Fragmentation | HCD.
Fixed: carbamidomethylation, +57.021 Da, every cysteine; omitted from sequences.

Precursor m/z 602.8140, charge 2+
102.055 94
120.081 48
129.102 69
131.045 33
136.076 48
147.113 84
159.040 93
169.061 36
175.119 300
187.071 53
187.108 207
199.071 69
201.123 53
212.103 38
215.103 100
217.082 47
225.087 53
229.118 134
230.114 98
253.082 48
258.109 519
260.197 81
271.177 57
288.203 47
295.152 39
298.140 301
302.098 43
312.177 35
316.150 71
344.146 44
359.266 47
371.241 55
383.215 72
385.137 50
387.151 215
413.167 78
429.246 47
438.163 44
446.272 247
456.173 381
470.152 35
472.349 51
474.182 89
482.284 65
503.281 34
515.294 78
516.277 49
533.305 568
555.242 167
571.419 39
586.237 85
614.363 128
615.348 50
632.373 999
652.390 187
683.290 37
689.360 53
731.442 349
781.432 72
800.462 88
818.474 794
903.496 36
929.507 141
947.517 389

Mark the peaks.
y(1) 175.119
y(2) 288.203
y(4) 446.272
y(5) 533.305
y(6) 632.373
y(7) 731.442
y(8) 818.474
y(9) 947.517
b(1) 159.040
b(2) 258.109
b(3) 387.151
b(4) 474.182
y(2)-NH3 271.177
y(3)-H2O 371.241
y(4)-NH3 429.246
y(5)-H2O 515.294
y(5)-NH3 516.277
y(6)-H2O 614.363
y(6)-NH3 615.348
y(8)-H2O 800.462
y(9)-H2O 929.507
b(4)-H2O 456.173
b(5)-H2O 555.242
a(1) 131.045
a(2) 230.114
int. SV 187.108
int. ES-H2O 199.071
int. VE-CO 201.123
int. ES 217.082
int. VE 229.118
int. VES-H2O 298.140
int. VES 316.150
imm. E 102.055

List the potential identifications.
{"[Carbamyl]-DVESVVSGTLR": "99%"}